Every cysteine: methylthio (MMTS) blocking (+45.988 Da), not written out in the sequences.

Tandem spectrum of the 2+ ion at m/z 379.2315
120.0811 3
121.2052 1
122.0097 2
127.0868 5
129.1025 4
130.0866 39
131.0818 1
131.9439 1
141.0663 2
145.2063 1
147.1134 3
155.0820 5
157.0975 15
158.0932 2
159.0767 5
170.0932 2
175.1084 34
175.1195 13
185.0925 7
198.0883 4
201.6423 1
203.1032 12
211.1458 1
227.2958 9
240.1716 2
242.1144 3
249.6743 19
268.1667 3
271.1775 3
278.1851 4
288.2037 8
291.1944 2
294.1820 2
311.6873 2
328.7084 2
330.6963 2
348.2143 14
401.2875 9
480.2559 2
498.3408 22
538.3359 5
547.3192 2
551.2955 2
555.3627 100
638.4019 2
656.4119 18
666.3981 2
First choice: TTGPLLR (firm)
Molecular formula: C33H60N10O10 | Matched intensity: 71% | Cleavages seen: 6 of 6 | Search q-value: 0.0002
Peak assignments: internal GP-CO = 127.0868, internal TG-CO = 131.0818, internal TG-H2O = 141.0663, internal GP = 155.0820, y1-NH3 = 158.0932, internal TG = 159.0767, a2 = 175.1084, y1 = 175.1195, b2-H2O = 185.0925, b2 = 203.1032, internal PL = 211.1458, b3-H2O = 242.1144, y4^2 = 249.6743, internal GPL = 268.1667, y2-NH3 = 271.1775, y5^2 = 278.1851, y2 = 288.2037, y6^2 = 328.7084, y3 = 401.2875, y4 = 498.3408, y5-NH3 = 538.3359, y5 = 555.3627, y6-H2O = 638.4019, y6 = 656.4119

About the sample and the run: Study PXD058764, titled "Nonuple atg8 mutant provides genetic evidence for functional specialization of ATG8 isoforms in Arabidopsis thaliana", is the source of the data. The biological source of the sample is Arabidopsis thaliana. Conditions of this sample: strain: Col-0; material: seedlings, 7-day-old; extract: streptavidin pull-down of biotinylated proteins, on-bead trypsin digest. Cleavage enzyme: trypsin. Fragmentation: HCD; instrument: Orbitrap Exploris 480.